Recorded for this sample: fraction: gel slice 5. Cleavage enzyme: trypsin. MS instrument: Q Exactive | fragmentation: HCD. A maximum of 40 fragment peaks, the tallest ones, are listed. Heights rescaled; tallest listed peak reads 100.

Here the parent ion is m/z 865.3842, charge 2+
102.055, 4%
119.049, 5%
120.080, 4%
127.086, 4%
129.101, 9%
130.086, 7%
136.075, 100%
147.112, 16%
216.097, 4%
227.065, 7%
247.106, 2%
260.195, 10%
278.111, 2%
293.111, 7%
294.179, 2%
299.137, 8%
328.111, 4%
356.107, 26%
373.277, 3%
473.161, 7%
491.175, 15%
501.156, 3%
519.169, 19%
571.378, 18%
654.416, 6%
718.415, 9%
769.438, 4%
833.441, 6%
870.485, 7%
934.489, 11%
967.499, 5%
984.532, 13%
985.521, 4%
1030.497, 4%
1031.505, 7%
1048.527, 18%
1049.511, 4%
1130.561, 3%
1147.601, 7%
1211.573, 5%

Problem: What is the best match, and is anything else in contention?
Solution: [-17.0265]-QDEYYNTDM[+15.9949]PTLLK (very strong)

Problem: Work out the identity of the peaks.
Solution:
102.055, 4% Imm-E
119.049, 5% ?
120.080, 4% ?
127.086, 4% ?
129.101, 9% y1-H2O
130.086, 7% y1-NH3
136.075, 100% Imm-Y
147.112, 16% y1
216.097, 4% NT internal
227.065, 7% b2
247.106, 2% ?
260.195, 10% y2
278.111, 2% YN internal
293.111, 7% EY internal
294.179, 2% ?
299.137, 8% ?
328.111, 4% a3
356.107, 26% b3
373.277, 3% y3
473.161, 7% ?
491.175, 15% a4
501.156, 3% b4-H2O
519.169, 19% b4
571.378, 18% y5
654.416, 6% y6-CH4SO
718.415, 9% y6
769.438, 4% y7-CH4SO
833.441, 6% y7
870.485, 7% y8-CH4SO
934.489, 11% y8
967.499, 5% ?
984.532, 13% y9-CH4SO
985.521, 4% ?
1030.497, 4% ?
1031.505, 7% y9-NH3
1048.527, 18% y9
1049.511, 4% ?
1130.561, 3% ?
1147.601, 7% y10-CH4SO
1211.573, 5% ?

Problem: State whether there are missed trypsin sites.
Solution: It has none.

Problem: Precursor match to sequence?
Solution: From the calculated m/z, 865.3849, an error of -0.8 ppm follows.

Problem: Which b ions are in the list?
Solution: b2, b3 and b4.

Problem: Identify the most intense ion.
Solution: The peak at m/z 136.075 is assigned to Imm-Y, which represents the immonium ion of tyrosine.